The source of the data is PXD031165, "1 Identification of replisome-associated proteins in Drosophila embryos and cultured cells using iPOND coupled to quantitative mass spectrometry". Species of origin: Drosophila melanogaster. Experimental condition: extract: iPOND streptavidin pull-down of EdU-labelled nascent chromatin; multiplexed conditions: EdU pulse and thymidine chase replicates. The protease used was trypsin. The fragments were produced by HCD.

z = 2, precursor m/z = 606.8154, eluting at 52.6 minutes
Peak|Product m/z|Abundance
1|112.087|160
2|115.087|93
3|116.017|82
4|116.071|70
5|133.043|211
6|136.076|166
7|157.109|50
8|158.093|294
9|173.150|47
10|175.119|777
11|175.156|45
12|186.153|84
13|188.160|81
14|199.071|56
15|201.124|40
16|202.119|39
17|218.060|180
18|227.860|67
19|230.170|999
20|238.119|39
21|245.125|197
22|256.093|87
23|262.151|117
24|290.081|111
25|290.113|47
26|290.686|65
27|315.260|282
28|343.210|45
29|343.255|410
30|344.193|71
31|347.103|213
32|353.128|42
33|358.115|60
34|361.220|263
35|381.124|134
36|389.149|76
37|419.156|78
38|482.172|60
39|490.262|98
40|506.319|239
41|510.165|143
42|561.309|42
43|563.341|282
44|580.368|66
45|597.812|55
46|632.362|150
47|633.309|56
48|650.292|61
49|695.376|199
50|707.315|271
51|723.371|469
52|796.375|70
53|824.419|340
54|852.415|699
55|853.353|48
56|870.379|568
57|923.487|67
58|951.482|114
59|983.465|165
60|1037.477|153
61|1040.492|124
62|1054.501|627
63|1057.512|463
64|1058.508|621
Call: [TMT6plex]-LYGC[Carbamidomethyl]EVSR - confident, 99%
Modifications: a TMT 6/10/11-plex tag on the N-terminus and carbamidomethylation on C4 | Monoisotopic mass: 1211.6171 Da
Peak assignments:
whole tag 230.170
y1 175.119
b5 852.415
y7 870.379
b4 723.371
b1 343.255
a5 824.419
y1-17 158.093
a1 315.260
b3 563.341
y6 707.315
y3 361.220
b2 506.319
GC[Carbamidomethyl]E internal 347.103
C(cam) immonium 133.043
a4 695.376
y2-17 245.125
GC[Carbamidomethyl] internal 218.060
Y immonium 136.076
R-17 immonium 112.087
YGC[Carbamidomethyl]E internal 510.165
YGC[Carbamidomethyl] internal 381.124
y2 262.151
b6 951.482
C[Carbamidomethyl]E internal 290.081
y4 490.262
C[Carbamidomethyl]EV internal 389.149
y3-17 344.193
a6 923.487
y5 650.292
precursor-18(2+) 597.812
y1-18 157.109
y7-17 853.353
y3-18 343.210